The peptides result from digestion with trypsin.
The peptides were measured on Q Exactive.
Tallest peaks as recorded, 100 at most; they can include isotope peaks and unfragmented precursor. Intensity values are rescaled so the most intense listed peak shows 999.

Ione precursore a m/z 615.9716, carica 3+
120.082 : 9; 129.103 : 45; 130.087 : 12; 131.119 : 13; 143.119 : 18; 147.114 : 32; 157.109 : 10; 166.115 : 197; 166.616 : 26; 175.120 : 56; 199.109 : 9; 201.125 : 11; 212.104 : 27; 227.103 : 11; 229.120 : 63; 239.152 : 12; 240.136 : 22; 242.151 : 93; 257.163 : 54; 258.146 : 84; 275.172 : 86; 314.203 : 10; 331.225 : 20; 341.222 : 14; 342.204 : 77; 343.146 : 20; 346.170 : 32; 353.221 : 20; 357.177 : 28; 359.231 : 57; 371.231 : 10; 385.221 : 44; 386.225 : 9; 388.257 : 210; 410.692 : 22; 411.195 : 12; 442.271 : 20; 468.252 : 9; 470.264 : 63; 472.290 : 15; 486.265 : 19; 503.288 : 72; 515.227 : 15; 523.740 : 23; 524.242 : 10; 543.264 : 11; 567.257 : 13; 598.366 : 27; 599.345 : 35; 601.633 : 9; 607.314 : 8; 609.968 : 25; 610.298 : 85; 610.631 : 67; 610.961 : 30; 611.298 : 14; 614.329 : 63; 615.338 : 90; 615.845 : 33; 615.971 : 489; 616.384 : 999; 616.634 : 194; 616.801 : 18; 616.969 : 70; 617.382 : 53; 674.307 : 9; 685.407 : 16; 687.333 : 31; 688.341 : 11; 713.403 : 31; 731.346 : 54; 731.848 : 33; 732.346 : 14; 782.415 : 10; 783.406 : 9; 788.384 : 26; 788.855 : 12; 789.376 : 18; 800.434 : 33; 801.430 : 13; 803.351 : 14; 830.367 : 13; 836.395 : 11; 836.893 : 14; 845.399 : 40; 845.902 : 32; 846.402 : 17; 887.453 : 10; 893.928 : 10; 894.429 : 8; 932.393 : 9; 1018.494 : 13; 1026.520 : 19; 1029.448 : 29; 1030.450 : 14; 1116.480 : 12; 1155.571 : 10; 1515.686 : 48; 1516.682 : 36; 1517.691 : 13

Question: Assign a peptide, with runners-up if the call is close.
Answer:
- RIDTQVSPEEMNDRR (firm)

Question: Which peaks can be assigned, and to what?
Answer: 175.120 -> y_1, 331.225 -> y_2, 166.115 -> y_2^2, 346.170 -> y_5^2, 410.692 -> y_6^2, 523.740 -> y_8^2, 567.257 -> y_9^2, 731.346 -> y_12^2, 788.855 -> y_13^2, 845.399 -> y_14^2, 385.221 -> b_3, 486.265 -> b_4, 614.329 -> b_5, 713.403 -> b_6, 800.434 -> b_7, 1026.520 -> b_9, 1155.571 -> b_10, 1515.686 -> b_13, 836.395 -> b_14^2, 157.109 -> y_1-H2O, 543.264 -> y_4-NH3, 674.307 -> y_5-NH3, 803.351 -> y_6-NH3, 932.393 -> y_7-NH3, 1029.448 -> y_8-NH3, 515.227 -> y_8-NH3^2, 1116.480 -> y_9-NH3, 836.893 -> y_14-NH3^2, 468.252 -> b_4-H2O, 782.415 -> b_7-H2O, 783.406 -> b_7-NH3, 685.407 -> a_6, 609.968 -> parent-H2O^3, 610.298 -> parent-NH3^3, 615.971 -> parent^3, 166.616 -> y_2^2 M+1, 386.225 -> b_3 M+1, 411.195 -> y_6^2 M+1, 524.242 -> y_8^2 M+1, 610.631 -> parent-NH3^3 M+1, 610.961 -> parent-NH3^3 M+2, 611.298 -> parent-NH3^3 M+3, 731.848 -> y_12^2 M+1, 732.346 -> y_12^2 M+2, 801.430 -> b_7 M+1, 845.902 -> y_14^2 M+1, 846.402 -> y_14^2 M+2, 1030.450 -> y_8-NH3 M+1, 1516.682 -> b_13 M+1, 1517.691 -> b_13 M+2

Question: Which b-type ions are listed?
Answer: b3, b4, b5, b6, b7, b9, b10, b13 and b14.

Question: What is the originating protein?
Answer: Dihydroxy-acid dehydratase, chloroplastic (DHAD, Q9LIR4), residues 561 to 575; number of other genes with the same peptide: 1.

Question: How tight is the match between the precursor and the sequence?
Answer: Theory gives m/z 615.9672; the error is then +7.1 ppm.